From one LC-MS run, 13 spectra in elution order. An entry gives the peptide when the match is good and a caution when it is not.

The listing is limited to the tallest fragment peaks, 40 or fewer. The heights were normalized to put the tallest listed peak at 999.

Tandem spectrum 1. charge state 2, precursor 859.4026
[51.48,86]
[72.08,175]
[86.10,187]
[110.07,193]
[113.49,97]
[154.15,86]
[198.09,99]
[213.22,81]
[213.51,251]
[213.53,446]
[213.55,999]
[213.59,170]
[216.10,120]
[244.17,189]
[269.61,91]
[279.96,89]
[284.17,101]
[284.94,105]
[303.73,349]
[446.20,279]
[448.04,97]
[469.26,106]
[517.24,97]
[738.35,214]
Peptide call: VGGNYAASM[Oxidation]LPGDNAHK (0.60)
Ion assignments: y2 +HK = 284.17, y4 +NA = 469.26, y7 +PGD = 738.35, V immonium = 72.08, L/I immonium = 86.10, H immonium = 110.07

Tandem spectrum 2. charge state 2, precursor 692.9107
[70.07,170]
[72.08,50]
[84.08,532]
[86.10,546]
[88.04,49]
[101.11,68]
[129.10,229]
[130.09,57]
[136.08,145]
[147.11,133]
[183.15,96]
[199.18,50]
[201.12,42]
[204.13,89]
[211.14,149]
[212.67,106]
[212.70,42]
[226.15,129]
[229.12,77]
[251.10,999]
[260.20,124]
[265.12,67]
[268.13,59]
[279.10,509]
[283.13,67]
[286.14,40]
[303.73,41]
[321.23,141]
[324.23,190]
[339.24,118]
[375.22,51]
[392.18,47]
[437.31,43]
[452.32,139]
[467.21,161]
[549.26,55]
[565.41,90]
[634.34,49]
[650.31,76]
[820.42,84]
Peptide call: KPLLIGITGGSGSGK (0.99)
Chemical formula: C61H109N17O19; Precursor mass error: -1.2 ppm; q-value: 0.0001; Protein's organism: Fructobacillus tropaeoli; Order not shown by the fragments: K1-P2, G6-I7, G9-S13
Ion assignments: y1 +K = 147.11, y2 +G = 204.13, y7 = 549.26, y8 +T = 650.31, y10 +GI = 820.42, b2 +KP = 226.15, b3 +L = 339.24, b4 +L = 452.32, b5 +I = 565.41, y1-H2O = 129.10, y1-NH3 = 130.09, b3-H2O = 321.23, a1 = 101.11, PLL internal = 324.23, PLLI internal = 437.31, P immonium = 70.07, K-NH3 immonium = 84.08, L/I immonium = 86.10

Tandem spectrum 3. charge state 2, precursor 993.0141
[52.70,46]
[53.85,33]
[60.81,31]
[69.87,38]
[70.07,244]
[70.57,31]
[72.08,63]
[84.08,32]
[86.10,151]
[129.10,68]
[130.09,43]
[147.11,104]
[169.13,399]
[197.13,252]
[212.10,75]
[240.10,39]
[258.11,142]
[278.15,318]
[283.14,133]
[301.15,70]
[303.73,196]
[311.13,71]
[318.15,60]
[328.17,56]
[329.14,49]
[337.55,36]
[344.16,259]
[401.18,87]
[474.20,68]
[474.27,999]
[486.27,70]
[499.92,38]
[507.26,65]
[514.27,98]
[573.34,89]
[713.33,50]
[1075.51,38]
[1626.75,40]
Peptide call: EAGAPVM[Oxidation]GIANSAGGIVPVMK (0.90)
Chemical formula: C85H145N23O27S2; Precursor mass error: +0.7 ppm; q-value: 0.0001; Protein's organism: Fructobacillus tropaeoli; Order not shown by the fragments: E1-G3, P5-I16, P18-V19
Ion assignments: y1 +K = 147.11, y2 +M = 278.15, y4 +PV = 474.27, y5 +V = 573.34, b3 +EAG = 258.11, b4 +A = 329.14, y1-H2O = 129.10, y1-NH3 = 130.09, b3-H2O = 240.10, b4-H2O = 311.13, b6-H2O = 507.26, a4 = 301.15, PV-CO internal = 169.13, PV internal = 197.13, M[Oxidation]GI internal = 318.15, PVM internal = 328.17, PVM[Oxidation] internal = 344.16, PVM[Oxidation]G internal = 401.18, PVM[Oxidation]GI internal = 514.27, P immonium = 70.07, V immonium = 72.08, K-NH3 immonium = 84.08, L/I immonium = 86.10

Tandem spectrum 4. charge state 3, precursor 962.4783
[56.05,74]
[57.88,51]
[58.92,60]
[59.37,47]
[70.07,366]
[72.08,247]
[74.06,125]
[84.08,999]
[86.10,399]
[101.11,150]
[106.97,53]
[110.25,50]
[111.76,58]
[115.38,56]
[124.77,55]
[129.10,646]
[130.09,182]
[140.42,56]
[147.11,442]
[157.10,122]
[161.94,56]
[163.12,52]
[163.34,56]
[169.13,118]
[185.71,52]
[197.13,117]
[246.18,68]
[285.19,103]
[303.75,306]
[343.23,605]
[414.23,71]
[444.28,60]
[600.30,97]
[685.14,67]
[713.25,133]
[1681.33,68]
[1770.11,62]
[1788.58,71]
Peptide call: KGVEADSVTISEDYRPDFMLSTTPVK (0.90)
Chemical formula: C126H201N31O44S; Precursor mass error: -1.2 ppm; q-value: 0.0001; Order not shown by the fragments: K1-V3, A5-D6, S7-T22
Ion assignments: y1 +K = 147.11, y1^2 = 74.06, y2 +V = 246.18, y3 +P = 343.23, y4 +T = 444.28, b3 +KGV = 285.19, b4 +E = 414.23, b6 +AD = 600.30, y1-H2O = 129.10, y1-NH3 = 130.09, a1 = 101.11, GV internal = 157.10, PV-CO internal = 169.13, PV internal = 197.13, P immonium = 70.07, V immonium = 72.08, K-NH3 immonium = 84.08, L/I immonium = 86.10

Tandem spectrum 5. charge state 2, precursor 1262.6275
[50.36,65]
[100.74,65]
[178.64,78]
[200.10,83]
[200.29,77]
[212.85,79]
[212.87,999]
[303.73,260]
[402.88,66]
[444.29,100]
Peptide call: AGAMVDAGADAIILDSAHGQSEGVLR (0.60)
Ion assignments: y4 = 444.29, b3 +AGA = 200.10

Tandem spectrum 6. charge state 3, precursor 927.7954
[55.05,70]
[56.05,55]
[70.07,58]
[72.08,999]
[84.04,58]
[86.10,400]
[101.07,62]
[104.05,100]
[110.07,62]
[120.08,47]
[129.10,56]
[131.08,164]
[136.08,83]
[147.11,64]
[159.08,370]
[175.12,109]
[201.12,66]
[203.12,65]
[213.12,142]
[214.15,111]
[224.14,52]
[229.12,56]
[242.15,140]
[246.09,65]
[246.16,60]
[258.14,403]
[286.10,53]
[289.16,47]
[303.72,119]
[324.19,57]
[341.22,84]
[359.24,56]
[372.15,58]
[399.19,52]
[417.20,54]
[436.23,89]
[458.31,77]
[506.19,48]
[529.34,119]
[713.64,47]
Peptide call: SAVMNEQINLGHDLTEEEELAVLAR (0.90)
Chemical formula: C117H193N33O43S; Precursor mass error: -0.3 ppm; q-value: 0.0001; Order not shown by the fragments: S1-A2, M4-L20
Ion assignments: y1 +R = 175.12, y2 +A = 246.16, y3 +L = 359.24, y4 +V = 458.31, y5 +A = 529.34, b2 +SA = 159.08, b3 +V = 258.14, a2 = 131.08, DL-CO internal = 201.12, QI-CO internal = 214.15, DL internal = 229.12, QI internal = 242.15, MN internal = 246.09, INL internal = 341.22, NEQ internal = 372.15, V immonium = 72.08, E-H2O immonium = 84.04, L/I immonium = 86.10, Q immonium = 101.07, M immonium = 104.05, H immonium = 110.07

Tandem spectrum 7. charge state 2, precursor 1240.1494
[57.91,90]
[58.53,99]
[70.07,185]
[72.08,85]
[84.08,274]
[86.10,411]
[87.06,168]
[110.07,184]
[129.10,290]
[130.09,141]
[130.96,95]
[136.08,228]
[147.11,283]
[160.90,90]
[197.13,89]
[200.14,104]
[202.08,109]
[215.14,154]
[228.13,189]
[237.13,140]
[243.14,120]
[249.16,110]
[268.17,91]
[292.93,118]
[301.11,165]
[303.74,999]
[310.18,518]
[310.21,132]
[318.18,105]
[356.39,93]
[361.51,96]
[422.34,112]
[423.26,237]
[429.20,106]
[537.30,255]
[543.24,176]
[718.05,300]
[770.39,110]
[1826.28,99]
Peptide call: ELANDYLHVYTPVLSNLNLYK (0.90)
Chemical formula: C115H175N27O34; Precursor mass error: +1.9 ppm; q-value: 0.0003; Protein's organism: Fructobacillus tropaeoli; Order not shown by the fragments: E1-L2, A3-D5, Y6-L17
Ion assignments: y1 +K = 147.11, y2 +Y = 310.18, y3 +L = 423.26, y4 +N = 537.30, b2 +EL = 243.14, b5 +AND = 543.24, y1-H2O = 129.10, y1-NH3 = 130.09, a2 = 215.14, PV internal = 197.13, NL-CO internal = 200.14, SN internal = 202.08, NL internal = 228.13, HV internal = 237.13, AND internal = 301.11, PVL internal = 310.21, P immonium = 70.07, V immonium = 72.08, K-NH3 immonium = 84.08, L/I immonium = 86.10, N immonium = 87.06, H immonium = 110.07, Y immonium = 136.08

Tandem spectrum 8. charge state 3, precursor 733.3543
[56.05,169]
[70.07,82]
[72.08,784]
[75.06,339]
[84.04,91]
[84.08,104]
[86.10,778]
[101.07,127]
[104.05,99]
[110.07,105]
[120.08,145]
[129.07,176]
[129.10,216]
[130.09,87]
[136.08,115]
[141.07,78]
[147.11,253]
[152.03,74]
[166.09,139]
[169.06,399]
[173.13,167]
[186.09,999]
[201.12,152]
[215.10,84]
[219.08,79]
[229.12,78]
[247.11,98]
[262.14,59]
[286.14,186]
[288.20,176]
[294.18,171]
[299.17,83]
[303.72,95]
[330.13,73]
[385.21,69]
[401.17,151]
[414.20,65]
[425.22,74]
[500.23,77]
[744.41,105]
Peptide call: GQIDVDAVVM[Oxidation]AGQSASDLMFK (0.85)
Chemical formula: C93H152N24O33S2; Precursor mass error: +0.7 ppm; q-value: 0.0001; Protein's organism: Fructobacillus tropaeoli; Order not shown by the fragments: G1-Q2, V5-L18
Ion assignments: y1 +K = 147.11, y2 +F = 294.18, y3 +M = 425.22, b2 +GQ = 186.09, b3 +I = 299.17, b4 +D = 414.20, y1-H2O = 129.10, y1-NH3 = 130.09, b2-NH3 = 169.06, AG internal = 129.07, ID-CO internal = 201.12, DV internal = 215.10, M[Oxidation]A internal = 219.08, ID internal = 229.12, VM[Oxidation] internal = 247.11, VDA internal = 286.14, DVD internal = 330.13, VDAV internal = 385.21, DVDA internal = 401.17, V immonium = 72.08, Q-NH3 immonium = 84.04, K-NH3 immonium = 84.08, L/I immonium = 86.10, Q immonium = 101.07, M immonium = 104.05, F immonium = 120.08

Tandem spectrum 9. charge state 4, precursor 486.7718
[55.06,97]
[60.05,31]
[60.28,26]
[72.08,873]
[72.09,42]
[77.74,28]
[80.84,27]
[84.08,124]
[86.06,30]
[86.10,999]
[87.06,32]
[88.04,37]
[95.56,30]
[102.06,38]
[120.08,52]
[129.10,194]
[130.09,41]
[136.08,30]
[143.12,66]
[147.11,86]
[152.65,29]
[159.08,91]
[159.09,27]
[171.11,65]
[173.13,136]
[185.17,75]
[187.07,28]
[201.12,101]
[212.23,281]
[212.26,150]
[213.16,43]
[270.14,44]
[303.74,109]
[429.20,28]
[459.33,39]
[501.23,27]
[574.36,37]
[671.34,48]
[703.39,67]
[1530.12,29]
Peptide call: DADKAVAAVLSSIEDALKK (0.90)
Chemical formula: C84H146N22O30; Precursor mass error: +0.3 ppm; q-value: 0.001; Protein's organism: Fructobacillus tropaeoli; Order not shown by the fragments: D1-A2, D3-A5, V6-A7, A8-I13, A16-K18
Ion assignments: y1 +K = 147.11, y4 +ALK = 459.33, y5 +D = 574.36, y6 +E = 703.39, b2 +DA = 187.07, b5 +DKA = 501.23, b7 +VA = 671.34, y1-H2O = 129.10, y1-NH3 = 130.09, a1 = 88.04, a2 = 159.08, AV-CO internal = 143.12, AV internal = 171.11, LS-CO internal = 173.13, VL-CO internal = 185.17, LS internal = 201.12, VL internal = 213.16, IEDA internal = 429.20, S immonium = 60.05, V immonium = 72.08, K-NH3 immonium = 84.08, L/I immonium = 86.10, E immonium = 102.06

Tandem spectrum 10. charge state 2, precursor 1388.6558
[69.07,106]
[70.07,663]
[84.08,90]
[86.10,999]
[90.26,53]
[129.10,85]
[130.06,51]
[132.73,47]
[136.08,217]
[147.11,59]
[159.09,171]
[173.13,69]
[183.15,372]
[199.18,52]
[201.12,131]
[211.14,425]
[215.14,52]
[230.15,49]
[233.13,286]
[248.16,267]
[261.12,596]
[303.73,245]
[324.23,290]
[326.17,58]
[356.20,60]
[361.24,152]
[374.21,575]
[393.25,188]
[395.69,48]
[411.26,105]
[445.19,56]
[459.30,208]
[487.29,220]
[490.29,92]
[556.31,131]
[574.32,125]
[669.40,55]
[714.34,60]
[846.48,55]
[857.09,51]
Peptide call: YPIISIEDPIDENNWDDWAEITK (0.90)
Chemical formula: C126H182N28O43; Precursor mass error: +2.0 ppm; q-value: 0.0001; Protein's organism: Fructobacillus tropaeoli; Order not shown by the fragments: Y1-P2, I6-A19
Ion assignments: y1 +K = 147.11, y2 +T = 248.16, y3 +I = 361.24, y4 +E = 490.29, b2 +YP = 261.12, b3 +I = 374.21, b4 +I = 487.29, b5 +S = 574.32, y1-H2O = 129.10, y2-H2O = 230.15, b3-H2O = 356.20, b5-H2O = 556.31, b6-H2O = 669.40, a2 = 233.13, a4 = 459.30, IS-CO internal = 173.13, PI-CO internal = 183.15, IS internal = 201.12, PI internal = 211.14, IT internal = 215.14, PII internal = 324.23, DPI internal = 326.17, PIIS internal = 411.26, SIED internal = 445.19, P immonium = 70.07, K-NH3 immonium = 84.08, L/I immonium = 86.10, Y immonium = 136.08, W immonium = 159.09

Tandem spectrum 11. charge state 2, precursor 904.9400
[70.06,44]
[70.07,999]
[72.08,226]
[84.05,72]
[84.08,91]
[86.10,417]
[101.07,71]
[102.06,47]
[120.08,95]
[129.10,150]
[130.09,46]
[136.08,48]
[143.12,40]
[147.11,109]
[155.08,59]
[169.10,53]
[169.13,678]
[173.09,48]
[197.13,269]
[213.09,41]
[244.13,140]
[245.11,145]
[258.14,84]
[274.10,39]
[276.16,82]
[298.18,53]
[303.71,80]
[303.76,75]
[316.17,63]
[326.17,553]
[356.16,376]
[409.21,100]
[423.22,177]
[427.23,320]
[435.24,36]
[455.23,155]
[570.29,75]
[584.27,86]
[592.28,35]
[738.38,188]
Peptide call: [Gln->pyro-Glu]-QFPVETSADLPAFFEK (0.99)
Chemical formula: C86H121N17O26; Precursor mass error: -0.8 ppm; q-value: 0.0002; Protein's organism: Fructobacillus tropaeoli; Order not shown by the fragments: Q1-P3, T6-L10, P11-A12
Ion assignments: y1 +K = 147.11, y2 +E = 276.16, y3 +F = 423.22, y4 +F = 570.29, y6 +PA = 738.38, b3 +[Gln->pyro-Glu]-QFP = 356.16, b4 +V = 455.23, b5 +E = 584.27, y1-H2O = 129.10, y1-NH3 = 130.09, y2-H2O = 258.14, a1 = 84.05, a4 = 427.23, PA internal = 169.10, PV-CO internal = 169.13, PV internal = 197.13, SAD internal = 274.10, PAF internal = 316.17, PVE internal = 326.17, PAFFE internal = 592.28, P immonium = 70.07, V immonium = 72.08, K-NH3 immonium = 84.08, L/I immonium = 86.10, Q immonium = 101.07, E immonium = 102.06, F immonium = 120.08

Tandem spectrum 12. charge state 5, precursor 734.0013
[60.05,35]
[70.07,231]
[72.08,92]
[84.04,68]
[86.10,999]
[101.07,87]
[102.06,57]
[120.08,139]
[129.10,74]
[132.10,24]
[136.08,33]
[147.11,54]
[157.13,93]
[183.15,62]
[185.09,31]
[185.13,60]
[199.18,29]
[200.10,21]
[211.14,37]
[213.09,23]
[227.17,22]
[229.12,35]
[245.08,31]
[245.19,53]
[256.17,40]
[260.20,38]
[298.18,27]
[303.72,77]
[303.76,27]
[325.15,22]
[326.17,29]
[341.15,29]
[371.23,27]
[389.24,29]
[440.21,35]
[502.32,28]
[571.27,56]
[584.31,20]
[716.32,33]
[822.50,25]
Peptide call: ALALKPDILLLDEPSSALDPISSAQFEDTLLELK (0.60)
Ion assignments: y1 +K = 147.11, y2 +L = 260.20, y3 +E = 389.24, y4 +L = 502.32, b2 +AL = 185.13, b3 +A = 256.17, b8 = 822.50, y1-H2O = 129.10, y3-H2O = 371.23, a2 = 157.13, PI-CO internal = 183.15, PS internal = 185.09, IL-CO internal = 199.18, AQ internal = 200.10, PI internal = 211.14, PD internal = 213.09, IL internal = 227.17, DI internal = 229.12, DE internal = 245.08, PIS internal = 298.18, PDI internal = 326.17, PSSALD internal = 571.27, PISSAQ internal = 584.31, S immonium = 60.05, P immonium = 70.07, E-H2O immonium = 84.04, L/I immonium = 86.10, Q immonium = 101.07, E immonium = 102.06, F immonium = 120.08

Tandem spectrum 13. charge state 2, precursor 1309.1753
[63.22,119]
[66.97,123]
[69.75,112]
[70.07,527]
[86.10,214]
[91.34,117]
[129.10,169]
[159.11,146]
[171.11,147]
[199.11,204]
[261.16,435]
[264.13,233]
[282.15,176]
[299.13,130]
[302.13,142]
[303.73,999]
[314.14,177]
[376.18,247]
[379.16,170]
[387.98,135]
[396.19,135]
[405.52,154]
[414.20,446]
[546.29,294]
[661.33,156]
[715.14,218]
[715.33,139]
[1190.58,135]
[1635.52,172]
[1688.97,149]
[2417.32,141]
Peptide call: SVDPTTNPYTALAAILSAGLDGIDNK (0.60)
Ion assignments: y2 +NK = 261.16, y3 +D = 376.18, y5 +GI = 546.29, y6 +D = 661.33, b3 +SVD = 302.13, b7 = 715.33, y1-H2O = 129.10, a2 = 159.11, DPT internal = 314.14, PTTN internal = 414.20, P immonium = 70.07, L/I immonium = 86.10

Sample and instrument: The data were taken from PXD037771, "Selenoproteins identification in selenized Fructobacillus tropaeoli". The sample was taken from Fructobacillus tropaeoli. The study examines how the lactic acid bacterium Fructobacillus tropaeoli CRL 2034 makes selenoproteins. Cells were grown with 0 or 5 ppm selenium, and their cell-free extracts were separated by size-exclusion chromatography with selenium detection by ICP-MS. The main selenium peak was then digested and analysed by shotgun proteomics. Cell-free extract separated by SEC (Superdex 200) with ICP-MS detection of Se; main peak collected, reduced (DTT), alkylated (iodoacetamide), trypsin digested on filter; nanoLC C18 90 min gradient, Q Exactive HF MS/MS. Conditions of this sample: strain: CRL 2034; material: cell-free extract; medium: MRSf; time: 24 h growth; extract: size-exclusion chromatography selenium peak fraction, trypsin digest. Cleavage enzyme: trypsin. The instrument was Q Exactive HF, and the fragmentation method was HCD.